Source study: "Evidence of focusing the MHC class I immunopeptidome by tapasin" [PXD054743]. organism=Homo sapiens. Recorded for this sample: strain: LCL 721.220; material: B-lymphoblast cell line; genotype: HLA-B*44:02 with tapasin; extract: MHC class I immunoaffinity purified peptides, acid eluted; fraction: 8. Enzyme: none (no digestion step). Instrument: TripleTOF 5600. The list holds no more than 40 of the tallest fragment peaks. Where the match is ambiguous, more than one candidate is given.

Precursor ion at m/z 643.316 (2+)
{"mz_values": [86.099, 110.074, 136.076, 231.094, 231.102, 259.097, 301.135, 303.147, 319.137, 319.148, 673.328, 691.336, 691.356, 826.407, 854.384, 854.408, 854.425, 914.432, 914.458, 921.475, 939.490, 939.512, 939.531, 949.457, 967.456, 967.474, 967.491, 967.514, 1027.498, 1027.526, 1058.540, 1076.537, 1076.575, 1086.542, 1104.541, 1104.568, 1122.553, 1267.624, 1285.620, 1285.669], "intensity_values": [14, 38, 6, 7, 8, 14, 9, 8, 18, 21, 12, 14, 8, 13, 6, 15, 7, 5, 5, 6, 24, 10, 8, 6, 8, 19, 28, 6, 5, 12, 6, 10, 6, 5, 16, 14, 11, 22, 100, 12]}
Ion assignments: 319.14 = y2 | 914.46 = y6 | 1027.53 = y7 | 259.10 = b2 | 691.34 = b5 | 854.41 = b6 | 967.49 = b7 | 1104.54 = b8 | 673.33 = b5-H2O | 1086.54 = b8-H2O | 231.09 = a2 | 826.41 = a6 | 939.49 = a7 | 1285.62 = parent | 86.10 = Imm-L/I | 110.07 = Imm-H | 136.08 = Imm-Y
Peptide call: EEIYRYIHY
Est. probability: 0.99
Other possibilities: none in contention
Modifications: none
Formula: C61H84N14O17
Calculated mass: 1284.6139 Da
Cleavages seen: 6 of 8
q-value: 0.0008
Protein match: Fanconi anemia group M protein (FANCM, Q8IYD8)
Location: 2020-2028
Species: Homo sapiens
Observed mass: 1284.617 Da